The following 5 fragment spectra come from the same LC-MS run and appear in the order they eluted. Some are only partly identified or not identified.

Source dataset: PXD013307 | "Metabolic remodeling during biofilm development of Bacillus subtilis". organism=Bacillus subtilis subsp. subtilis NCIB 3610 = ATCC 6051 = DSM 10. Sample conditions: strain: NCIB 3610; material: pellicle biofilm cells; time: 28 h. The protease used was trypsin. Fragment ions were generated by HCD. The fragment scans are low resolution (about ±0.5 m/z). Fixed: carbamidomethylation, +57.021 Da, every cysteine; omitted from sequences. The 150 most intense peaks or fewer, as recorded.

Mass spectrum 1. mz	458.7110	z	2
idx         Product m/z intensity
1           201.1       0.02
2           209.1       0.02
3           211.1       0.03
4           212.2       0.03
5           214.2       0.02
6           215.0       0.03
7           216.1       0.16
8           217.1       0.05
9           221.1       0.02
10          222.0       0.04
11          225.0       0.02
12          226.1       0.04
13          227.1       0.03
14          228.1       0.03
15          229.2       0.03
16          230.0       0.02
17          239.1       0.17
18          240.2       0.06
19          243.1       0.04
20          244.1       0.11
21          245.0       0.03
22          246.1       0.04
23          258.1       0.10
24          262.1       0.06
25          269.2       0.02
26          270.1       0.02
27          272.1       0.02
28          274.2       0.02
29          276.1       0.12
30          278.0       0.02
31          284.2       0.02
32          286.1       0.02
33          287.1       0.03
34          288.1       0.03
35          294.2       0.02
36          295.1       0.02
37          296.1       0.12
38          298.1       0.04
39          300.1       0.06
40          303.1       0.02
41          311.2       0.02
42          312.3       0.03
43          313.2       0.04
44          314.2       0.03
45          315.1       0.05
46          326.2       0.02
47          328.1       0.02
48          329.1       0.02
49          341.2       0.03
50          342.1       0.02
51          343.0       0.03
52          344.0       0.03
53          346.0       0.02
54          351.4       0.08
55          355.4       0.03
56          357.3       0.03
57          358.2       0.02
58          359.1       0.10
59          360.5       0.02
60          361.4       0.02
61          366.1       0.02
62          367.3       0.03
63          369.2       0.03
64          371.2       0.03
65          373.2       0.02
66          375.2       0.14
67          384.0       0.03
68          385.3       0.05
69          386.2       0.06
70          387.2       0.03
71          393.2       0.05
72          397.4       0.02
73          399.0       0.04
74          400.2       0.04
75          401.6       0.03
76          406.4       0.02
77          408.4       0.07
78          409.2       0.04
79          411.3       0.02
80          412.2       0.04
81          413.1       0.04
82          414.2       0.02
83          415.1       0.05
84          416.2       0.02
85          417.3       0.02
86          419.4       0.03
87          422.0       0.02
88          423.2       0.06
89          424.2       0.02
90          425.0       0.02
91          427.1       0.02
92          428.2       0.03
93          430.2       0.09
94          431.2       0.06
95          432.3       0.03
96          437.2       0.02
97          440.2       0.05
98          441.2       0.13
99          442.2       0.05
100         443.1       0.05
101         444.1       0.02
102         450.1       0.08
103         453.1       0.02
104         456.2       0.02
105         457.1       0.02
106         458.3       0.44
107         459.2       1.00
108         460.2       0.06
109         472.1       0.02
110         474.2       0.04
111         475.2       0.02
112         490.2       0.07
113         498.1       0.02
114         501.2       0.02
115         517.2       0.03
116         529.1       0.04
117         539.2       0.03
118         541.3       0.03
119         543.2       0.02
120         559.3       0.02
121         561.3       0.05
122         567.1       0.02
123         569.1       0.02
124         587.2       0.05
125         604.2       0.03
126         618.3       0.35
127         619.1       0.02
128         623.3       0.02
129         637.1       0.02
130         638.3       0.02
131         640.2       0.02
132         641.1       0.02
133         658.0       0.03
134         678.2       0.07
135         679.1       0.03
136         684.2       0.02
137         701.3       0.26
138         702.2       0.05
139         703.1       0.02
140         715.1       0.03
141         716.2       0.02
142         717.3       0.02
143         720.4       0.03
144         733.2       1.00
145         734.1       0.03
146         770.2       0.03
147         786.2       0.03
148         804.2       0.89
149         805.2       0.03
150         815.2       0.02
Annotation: no assignments
Peptide: unidentified

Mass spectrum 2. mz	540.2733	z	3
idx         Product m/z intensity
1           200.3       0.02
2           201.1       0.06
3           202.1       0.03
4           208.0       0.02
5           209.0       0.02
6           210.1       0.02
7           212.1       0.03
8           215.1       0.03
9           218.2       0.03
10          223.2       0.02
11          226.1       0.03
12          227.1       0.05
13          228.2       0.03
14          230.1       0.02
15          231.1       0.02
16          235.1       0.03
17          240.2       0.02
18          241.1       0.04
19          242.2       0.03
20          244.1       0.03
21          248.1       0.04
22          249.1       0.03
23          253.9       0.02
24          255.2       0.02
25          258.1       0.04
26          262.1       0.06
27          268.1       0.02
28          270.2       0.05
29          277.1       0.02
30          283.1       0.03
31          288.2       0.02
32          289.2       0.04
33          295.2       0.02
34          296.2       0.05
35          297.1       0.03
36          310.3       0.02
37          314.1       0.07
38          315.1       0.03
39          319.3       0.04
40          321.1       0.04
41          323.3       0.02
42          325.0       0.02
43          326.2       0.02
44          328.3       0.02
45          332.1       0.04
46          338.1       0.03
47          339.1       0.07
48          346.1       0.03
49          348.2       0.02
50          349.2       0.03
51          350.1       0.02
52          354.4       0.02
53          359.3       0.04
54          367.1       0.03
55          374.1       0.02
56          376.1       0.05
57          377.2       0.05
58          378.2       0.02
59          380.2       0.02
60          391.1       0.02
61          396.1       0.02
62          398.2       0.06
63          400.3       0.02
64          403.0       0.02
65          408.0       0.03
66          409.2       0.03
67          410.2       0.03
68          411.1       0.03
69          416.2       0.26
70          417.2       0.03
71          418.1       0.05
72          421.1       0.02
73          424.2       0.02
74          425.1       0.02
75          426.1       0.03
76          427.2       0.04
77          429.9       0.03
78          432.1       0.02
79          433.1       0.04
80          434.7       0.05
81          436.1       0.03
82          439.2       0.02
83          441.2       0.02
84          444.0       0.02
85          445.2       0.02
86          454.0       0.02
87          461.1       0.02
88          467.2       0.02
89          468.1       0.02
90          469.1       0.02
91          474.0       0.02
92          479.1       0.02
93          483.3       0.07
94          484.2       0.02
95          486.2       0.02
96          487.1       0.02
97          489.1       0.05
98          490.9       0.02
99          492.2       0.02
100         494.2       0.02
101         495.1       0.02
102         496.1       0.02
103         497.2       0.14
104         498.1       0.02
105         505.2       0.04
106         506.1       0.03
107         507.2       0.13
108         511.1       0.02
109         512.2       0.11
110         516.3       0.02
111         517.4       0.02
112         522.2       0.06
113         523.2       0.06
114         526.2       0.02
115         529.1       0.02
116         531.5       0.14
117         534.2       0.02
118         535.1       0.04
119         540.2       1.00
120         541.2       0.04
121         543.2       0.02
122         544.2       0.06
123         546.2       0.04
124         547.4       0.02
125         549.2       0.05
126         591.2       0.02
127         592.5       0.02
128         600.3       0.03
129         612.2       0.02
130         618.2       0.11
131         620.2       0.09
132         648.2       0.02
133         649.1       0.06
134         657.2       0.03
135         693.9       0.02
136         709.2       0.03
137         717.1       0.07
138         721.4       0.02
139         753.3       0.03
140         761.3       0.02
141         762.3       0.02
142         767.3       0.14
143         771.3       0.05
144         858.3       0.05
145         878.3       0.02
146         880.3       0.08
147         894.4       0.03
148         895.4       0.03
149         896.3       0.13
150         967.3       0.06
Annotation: no assignments
Peptide: no peptide assigned

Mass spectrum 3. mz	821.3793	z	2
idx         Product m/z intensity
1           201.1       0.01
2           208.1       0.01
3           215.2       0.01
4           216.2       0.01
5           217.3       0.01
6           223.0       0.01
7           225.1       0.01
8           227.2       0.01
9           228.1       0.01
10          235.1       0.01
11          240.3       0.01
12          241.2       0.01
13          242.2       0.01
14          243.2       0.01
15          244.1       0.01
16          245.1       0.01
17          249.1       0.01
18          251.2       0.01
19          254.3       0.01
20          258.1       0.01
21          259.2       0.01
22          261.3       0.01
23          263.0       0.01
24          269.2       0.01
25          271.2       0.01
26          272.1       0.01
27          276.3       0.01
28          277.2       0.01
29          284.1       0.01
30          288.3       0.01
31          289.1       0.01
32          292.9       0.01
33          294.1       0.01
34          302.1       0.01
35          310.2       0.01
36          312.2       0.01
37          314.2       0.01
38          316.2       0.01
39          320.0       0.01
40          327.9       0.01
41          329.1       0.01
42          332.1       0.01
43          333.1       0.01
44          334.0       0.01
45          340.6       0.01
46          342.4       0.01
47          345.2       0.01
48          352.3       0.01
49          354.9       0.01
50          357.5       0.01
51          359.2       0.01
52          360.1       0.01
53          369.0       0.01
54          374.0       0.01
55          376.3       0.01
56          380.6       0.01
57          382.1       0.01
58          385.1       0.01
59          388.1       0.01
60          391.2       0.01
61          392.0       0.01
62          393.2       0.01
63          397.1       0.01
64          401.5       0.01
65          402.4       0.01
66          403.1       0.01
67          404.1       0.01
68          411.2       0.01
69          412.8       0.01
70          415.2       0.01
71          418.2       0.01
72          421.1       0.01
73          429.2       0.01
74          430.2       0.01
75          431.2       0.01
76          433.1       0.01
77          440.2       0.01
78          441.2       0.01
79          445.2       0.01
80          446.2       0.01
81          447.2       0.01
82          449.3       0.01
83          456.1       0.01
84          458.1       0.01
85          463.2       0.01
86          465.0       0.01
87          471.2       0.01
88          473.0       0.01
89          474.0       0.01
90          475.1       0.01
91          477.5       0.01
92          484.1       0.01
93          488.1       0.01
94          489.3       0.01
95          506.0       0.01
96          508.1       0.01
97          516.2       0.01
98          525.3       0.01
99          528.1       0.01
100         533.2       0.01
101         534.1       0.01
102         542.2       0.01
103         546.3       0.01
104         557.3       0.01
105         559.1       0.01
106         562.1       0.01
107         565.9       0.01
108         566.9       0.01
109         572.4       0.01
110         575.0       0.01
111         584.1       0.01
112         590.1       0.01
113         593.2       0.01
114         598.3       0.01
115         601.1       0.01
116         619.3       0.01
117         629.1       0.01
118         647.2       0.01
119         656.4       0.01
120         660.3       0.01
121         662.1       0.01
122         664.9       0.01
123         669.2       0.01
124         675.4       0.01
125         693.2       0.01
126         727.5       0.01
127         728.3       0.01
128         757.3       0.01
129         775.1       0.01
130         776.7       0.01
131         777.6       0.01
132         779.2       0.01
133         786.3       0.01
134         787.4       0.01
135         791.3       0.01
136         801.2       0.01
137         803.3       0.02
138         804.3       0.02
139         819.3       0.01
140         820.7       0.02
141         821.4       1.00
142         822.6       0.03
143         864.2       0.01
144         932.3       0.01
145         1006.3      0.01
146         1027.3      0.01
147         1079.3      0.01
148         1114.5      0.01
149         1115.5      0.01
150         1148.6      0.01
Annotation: no assignments
Peptide: no reliable match

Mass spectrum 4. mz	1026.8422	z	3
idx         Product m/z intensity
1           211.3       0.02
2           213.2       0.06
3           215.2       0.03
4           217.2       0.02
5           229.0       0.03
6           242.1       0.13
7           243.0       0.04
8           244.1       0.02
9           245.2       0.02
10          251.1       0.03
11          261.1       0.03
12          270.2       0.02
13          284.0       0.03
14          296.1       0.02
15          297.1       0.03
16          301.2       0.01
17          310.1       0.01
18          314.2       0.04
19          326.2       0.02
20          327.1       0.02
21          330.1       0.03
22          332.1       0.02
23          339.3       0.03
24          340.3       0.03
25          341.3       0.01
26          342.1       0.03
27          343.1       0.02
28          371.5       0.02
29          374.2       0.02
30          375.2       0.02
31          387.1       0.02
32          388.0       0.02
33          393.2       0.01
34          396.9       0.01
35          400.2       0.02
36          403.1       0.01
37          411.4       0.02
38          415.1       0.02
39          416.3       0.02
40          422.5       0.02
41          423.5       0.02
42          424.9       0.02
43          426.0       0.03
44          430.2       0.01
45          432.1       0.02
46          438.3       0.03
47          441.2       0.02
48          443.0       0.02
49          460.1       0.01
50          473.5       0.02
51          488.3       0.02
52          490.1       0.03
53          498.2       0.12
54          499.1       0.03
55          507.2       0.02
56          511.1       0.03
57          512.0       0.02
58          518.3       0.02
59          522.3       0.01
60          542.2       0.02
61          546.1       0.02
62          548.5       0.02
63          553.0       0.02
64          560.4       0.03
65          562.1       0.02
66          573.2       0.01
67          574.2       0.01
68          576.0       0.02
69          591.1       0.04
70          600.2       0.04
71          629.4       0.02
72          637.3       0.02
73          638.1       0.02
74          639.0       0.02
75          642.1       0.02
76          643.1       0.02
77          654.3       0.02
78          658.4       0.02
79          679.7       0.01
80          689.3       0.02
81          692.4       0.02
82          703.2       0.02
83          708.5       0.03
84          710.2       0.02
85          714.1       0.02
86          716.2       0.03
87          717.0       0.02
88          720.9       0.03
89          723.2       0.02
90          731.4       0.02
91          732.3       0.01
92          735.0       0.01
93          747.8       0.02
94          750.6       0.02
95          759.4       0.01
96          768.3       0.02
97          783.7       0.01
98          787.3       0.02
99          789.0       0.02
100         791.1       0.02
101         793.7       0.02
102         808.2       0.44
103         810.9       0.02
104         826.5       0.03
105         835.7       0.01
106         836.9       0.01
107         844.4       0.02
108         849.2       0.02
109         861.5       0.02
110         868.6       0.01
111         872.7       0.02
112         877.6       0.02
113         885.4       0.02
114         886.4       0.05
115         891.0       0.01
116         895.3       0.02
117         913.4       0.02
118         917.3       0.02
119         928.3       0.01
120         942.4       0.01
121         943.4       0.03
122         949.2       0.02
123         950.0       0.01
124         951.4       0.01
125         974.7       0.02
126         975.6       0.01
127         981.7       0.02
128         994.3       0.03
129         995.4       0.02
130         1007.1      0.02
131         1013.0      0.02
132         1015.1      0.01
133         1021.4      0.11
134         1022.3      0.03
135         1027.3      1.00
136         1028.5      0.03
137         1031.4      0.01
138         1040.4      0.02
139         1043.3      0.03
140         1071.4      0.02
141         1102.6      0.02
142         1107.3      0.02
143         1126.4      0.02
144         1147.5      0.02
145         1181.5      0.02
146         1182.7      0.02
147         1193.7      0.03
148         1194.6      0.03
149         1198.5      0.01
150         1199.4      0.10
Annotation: no assignments
Peptide: unidentified

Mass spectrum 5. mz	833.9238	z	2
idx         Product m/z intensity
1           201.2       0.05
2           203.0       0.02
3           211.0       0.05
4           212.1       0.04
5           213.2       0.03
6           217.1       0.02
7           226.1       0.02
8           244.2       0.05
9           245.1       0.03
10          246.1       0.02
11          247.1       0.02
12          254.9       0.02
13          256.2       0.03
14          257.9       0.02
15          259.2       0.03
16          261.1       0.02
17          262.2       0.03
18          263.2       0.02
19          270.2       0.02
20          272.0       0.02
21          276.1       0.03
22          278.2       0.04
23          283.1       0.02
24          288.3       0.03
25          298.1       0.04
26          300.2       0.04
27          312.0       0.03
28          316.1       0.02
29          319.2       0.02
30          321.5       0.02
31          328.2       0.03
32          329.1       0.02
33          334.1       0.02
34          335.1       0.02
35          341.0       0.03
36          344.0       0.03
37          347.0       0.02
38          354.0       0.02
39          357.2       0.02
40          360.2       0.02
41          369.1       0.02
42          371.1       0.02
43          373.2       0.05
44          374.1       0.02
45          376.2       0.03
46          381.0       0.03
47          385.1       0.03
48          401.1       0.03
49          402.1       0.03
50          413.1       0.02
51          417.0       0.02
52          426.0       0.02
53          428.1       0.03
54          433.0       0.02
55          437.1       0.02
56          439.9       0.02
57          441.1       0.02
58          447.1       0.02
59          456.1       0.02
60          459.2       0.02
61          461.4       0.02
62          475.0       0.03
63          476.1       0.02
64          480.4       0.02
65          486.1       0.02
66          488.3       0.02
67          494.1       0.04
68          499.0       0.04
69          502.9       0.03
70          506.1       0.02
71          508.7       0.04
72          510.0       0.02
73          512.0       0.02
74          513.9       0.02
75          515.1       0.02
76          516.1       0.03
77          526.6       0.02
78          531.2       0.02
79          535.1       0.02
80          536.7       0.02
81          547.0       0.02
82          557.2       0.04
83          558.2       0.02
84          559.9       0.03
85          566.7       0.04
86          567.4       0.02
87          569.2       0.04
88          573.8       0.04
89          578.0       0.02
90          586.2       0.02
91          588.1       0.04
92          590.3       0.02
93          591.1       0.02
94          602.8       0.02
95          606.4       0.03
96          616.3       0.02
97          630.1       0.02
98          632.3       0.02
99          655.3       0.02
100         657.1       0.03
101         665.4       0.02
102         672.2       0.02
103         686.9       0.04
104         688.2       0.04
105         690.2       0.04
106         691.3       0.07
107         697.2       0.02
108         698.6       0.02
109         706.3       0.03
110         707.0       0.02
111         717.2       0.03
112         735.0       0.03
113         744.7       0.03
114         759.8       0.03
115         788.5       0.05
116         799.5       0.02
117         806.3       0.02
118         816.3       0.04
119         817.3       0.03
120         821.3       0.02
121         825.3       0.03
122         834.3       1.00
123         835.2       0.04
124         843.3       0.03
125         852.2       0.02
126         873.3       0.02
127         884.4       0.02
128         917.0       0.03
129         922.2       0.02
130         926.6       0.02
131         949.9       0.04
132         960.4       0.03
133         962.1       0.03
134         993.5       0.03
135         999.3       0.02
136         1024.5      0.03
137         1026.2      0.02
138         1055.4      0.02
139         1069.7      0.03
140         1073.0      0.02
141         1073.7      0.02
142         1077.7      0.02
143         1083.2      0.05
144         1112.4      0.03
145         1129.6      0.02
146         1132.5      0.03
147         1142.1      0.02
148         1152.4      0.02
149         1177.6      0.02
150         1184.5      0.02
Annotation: no assignments
Peptide: unassigned